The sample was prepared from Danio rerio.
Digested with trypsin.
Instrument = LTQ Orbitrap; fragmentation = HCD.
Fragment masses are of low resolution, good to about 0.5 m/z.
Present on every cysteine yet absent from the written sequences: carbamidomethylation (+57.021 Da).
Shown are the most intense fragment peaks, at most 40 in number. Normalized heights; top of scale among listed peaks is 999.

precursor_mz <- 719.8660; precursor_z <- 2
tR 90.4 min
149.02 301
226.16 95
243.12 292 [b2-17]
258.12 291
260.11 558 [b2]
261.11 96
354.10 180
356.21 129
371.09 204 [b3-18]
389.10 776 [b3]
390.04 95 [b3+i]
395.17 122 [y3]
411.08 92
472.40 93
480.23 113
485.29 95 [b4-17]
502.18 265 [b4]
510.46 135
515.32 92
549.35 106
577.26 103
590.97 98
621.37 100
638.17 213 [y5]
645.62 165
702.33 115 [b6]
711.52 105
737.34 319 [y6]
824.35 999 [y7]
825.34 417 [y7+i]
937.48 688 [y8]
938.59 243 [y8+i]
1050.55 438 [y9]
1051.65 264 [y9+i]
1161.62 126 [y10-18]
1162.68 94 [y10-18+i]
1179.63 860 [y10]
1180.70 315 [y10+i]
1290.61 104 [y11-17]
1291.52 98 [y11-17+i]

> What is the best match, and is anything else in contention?
MQELLSVQDFTK, 99%

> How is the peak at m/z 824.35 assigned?
m/z 824.35, ion y7, the last 7 residues (SVQDFTK), charge 1+.

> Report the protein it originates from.
EH domain-containing protein 1a isoform X1 (ehd1a, A0AC58H618), residues 357 to 368.

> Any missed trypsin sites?
No missed sites.

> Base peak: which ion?
The peak at m/z 824.35 comes from y7, that is, the last 7 residues (SVQDFTK), charge 1+.